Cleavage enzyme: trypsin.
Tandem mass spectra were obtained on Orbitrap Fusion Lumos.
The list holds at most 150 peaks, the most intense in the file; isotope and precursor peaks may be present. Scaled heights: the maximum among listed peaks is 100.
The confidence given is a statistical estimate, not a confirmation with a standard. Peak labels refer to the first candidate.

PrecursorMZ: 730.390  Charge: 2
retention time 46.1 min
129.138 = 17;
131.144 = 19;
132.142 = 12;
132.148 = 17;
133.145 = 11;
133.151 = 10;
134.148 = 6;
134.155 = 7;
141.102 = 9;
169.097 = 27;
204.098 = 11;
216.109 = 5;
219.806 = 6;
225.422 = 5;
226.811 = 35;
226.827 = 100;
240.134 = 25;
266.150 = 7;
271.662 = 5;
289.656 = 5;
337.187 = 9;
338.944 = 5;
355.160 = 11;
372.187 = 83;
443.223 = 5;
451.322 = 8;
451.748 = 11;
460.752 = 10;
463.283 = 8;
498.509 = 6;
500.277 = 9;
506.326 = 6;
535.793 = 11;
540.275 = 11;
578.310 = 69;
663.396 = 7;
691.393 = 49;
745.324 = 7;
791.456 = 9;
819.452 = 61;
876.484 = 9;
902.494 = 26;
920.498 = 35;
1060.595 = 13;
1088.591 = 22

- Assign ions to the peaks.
  204.098 y2 +AN; 372.187 y4 +PA; 443.223 y5 +A; 540.275 y6 +P; 463.283 b2 +[TMTpro]-SA; 578.310 b3 +D; 691.393 b4 +I; 819.452 b5 +Q; 920.498 b6 +T; 1088.591 b8 +PA; 355.160 y4-NH3; 902.494 b6-H2O; 663.396 a4; 791.456 a5; 1060.595 a8; 141.102 int PA-CO; 169.097 int PA; 240.134 int APA; 266.150 int PAP; 337.187 int PAPA; 129.138 reporter; 131.144 reporter; 132.142 reporter; 132.148 reporter; 133.145 reporter; 133.151 reporter; 134.148 reporter; 134.155 reporter

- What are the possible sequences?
  [TMTpro]-SADIQTPAPAAN
Posterior probability: 0.99
Other possibilities: none

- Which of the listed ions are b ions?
  b2, b3, b4, b5, b6 and b8.

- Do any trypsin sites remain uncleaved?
  Count: 0.

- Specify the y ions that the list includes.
  y2, y4, y5 and y6.

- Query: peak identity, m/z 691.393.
  m/z 691.393 = b4; the first 4 residues (SADI), charge 1+.